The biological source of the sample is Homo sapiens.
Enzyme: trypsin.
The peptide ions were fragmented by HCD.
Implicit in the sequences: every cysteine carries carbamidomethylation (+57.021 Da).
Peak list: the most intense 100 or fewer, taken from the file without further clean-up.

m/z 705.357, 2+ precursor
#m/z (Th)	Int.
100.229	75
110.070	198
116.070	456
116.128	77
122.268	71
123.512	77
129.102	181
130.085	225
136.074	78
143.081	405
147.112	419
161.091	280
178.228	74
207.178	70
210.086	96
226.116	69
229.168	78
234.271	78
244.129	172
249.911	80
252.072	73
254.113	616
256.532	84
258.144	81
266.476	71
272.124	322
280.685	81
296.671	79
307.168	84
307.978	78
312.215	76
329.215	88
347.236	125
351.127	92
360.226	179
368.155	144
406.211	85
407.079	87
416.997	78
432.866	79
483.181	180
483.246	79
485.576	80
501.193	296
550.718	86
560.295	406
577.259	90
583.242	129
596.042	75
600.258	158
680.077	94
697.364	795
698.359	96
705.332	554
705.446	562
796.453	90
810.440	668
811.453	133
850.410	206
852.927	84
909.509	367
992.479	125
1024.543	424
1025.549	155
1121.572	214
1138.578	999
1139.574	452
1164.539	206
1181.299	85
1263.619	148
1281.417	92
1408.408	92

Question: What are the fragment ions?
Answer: 147.112 (y1), 360.226 (y3), 560.295 (y5), 697.364 (y6), 810.440 (y7), 909.509 (y8), 1024.543 (y9), 1138.578 (y10), 272.124 (b2), 501.193 (b4), 600.258 (b5), 850.410 (b7), 1164.539 (b10), 1263.619 (b11), 129.102 (y1-H2O), 130.085 (y1-NH3), 1121.572 (y10-NH3), 254.113 (b2-H2O), 368.155 (b3-H2O), 483.181 (b4-H2O), 583.242 (b5-NH3), 116.070 (a1), 244.129 (a2), 110.070 (immonium H), 1025.549 (y9 iso1), 1139.574 (y10 iso1)

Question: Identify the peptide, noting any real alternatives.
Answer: (ac)-TQNDVLHAENVK
Match confidence: almost certain, 99%

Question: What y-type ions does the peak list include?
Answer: y1, y3, y5, y6, y7, y8, y9 and y10.

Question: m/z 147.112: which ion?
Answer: Identity of m/z 147.112: y1 - the last residue (K), charge 1+.

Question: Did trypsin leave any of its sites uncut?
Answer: There are none.

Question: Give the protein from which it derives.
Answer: Radixin (RDX, P35241), residues 545 to 556.